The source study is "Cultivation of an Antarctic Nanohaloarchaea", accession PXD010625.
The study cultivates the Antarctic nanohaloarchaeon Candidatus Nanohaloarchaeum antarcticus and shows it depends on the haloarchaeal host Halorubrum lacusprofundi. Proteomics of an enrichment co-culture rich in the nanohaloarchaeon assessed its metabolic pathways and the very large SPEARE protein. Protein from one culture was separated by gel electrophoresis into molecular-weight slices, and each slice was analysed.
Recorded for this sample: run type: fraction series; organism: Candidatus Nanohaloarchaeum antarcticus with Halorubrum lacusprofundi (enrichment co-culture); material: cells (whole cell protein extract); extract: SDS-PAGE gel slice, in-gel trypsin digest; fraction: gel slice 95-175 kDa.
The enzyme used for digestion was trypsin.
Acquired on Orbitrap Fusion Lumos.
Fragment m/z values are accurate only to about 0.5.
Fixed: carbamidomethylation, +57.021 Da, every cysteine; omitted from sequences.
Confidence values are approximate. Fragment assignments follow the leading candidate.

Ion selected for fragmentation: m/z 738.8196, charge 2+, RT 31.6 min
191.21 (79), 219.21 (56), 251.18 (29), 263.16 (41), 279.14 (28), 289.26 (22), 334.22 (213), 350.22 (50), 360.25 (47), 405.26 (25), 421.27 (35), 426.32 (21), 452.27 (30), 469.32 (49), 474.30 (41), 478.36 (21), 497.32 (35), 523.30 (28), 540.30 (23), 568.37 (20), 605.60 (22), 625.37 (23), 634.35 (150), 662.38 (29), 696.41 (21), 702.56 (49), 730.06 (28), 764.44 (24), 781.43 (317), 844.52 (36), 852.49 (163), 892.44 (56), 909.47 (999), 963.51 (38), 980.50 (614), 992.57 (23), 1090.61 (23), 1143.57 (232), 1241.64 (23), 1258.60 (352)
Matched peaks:
289.26,y2
360.25,y3
474.30,y4
634.35,y5
781.43,y6
852.49,y7
909.47,y8
980.50,y9
1143.57,y10
1258.60,y11
219.21,b2
334.22,b3
497.32,b4
568.37,b5
625.37,b6
696.41,b7
764.44,y6-NH3
892.44,y8-NH3
963.51,y9-NH3
1241.64,y11-NH3
191.21,a2
469.32,a4
540.30,a5
730.06,prec-H2O^2
Putative IDs:
1) AFDYAGAFCNANR	almost certain
Modifications: only the fixed ones | Precursor error: -0.4 ppm | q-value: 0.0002 | Order not fixed by the main ion series: A1-F2, N12-R13